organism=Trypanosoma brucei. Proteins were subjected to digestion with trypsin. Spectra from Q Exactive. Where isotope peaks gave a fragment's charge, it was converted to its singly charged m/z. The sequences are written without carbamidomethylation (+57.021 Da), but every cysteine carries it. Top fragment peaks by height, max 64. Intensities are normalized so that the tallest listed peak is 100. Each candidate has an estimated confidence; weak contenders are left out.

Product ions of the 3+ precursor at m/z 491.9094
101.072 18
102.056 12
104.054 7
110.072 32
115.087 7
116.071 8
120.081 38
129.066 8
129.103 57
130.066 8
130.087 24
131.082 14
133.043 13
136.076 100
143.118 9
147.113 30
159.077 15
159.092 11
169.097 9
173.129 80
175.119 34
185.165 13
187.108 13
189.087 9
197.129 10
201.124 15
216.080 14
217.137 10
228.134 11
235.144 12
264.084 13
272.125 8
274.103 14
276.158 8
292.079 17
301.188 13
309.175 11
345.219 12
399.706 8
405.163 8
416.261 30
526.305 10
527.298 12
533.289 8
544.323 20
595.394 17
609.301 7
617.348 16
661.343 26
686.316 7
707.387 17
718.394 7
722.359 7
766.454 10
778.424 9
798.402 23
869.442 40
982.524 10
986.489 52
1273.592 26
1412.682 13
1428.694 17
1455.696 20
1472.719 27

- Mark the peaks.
  y1 +R = 175.12, y4 +MIN = 533.29, y5 +Q = 661.34, y6 +H = 798.40, y6 2+ = 399.71, y7 +A = 869.44, y8 +I = 982.52, y10 +CM = 1273.59, b2 +TV = 201.12, a2 = 173.13, int(CMI) = 405.16, Imm-Q = 101.07, Imm-M = 104.05, Imm-H = 110.07, Imm-C(cam) = 133.04

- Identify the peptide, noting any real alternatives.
  TVCMIAHQMINR
Confidence: 0.99

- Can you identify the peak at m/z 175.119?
  The annotation at m/z 175.119 is y1, which stands for the last residue (R), charge 1+.

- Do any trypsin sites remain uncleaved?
  None.

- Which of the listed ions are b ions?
  b2.